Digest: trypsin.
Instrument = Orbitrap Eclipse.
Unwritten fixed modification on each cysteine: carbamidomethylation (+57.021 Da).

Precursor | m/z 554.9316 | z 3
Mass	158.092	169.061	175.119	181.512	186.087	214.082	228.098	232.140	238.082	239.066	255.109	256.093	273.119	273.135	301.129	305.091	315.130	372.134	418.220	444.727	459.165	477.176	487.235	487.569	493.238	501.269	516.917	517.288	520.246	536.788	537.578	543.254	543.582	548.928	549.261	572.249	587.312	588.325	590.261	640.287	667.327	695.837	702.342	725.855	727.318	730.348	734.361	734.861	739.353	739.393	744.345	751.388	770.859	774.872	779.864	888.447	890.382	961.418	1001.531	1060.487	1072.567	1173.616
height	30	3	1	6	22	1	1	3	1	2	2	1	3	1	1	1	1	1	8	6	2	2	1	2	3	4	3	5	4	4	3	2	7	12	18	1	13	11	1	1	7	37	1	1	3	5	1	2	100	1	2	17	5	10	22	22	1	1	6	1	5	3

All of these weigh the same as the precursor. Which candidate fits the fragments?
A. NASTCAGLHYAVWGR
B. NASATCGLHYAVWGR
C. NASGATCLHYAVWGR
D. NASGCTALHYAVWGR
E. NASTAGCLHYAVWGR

D
b and y ions that find a matching peak: 15 for A, 15 for B, 16 for C, 20 for D and 15 for E.

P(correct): 0.99
Fragment matches: 739.353 y13(2+), 695.837 y12(2+), 158.092 a2, 186.087 b2, 888.447 y7, 549.261 precursor-NH3(3+), 751.388 y6, 587.312 y10(2+), 548.928 precursor-H2O(3+), 588.325 y5, 774.872 y14(2+), 418.220 y3, 667.327 y11(2+), 1001.531 y8, 444.727 y7(2+), 517.288 y4, 730.348 y13-H2O(2+), 1072.567 y9, 536.788 y9(2+), 501.269 y8(2+), 493.238 y13(3+), 516.917 y14(3+), 169.061 b2-NH3, 232.140 y2, 1173.616 y10, 273.119 b3, 255.109 b3-H2O, 175.119 y1, 305.091 SGC internal, 734.361 y6-NH3, 256.093 b3-NH3, 273.135 HY-CO internal, 301.129 HY internal